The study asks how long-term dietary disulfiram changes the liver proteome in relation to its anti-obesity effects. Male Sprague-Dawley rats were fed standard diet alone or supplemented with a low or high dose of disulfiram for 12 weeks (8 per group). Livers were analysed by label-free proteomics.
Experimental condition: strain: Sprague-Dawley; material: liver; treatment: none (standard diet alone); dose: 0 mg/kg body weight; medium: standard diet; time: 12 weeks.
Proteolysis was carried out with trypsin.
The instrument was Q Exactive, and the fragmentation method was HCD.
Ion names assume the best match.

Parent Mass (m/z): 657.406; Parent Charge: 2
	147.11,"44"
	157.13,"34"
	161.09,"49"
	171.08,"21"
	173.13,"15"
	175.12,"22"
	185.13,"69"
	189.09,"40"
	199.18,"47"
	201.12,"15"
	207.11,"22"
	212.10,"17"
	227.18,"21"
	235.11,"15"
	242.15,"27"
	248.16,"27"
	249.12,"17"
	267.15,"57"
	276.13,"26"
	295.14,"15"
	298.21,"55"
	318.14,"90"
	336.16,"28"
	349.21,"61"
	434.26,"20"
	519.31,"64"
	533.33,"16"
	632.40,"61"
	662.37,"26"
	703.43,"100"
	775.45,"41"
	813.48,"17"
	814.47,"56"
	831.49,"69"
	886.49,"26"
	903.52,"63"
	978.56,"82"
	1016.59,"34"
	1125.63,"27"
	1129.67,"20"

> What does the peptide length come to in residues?
The peptide is 12 residues long.

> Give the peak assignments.
y1 +K (147.11); y4 +SSI (434.26); y5 +V (533.33); y6 +Q[Deamidated] (662.37); y7 +L (775.45); y8 +Q (903.52); y9 +I (1016.59); y10 +L (1129.67); b2 +LA (185.13); b3 +L (298.21); y8-NH3 (886.49); a2 (157.13)

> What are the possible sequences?
1. LALIQLQ[Deamidated]VSSIK 0.99

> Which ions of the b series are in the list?
b2 and b3.

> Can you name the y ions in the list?
y1, y4, y5, y6, y7, y8, y9 and y10.

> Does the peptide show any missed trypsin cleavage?
The peptide contains none.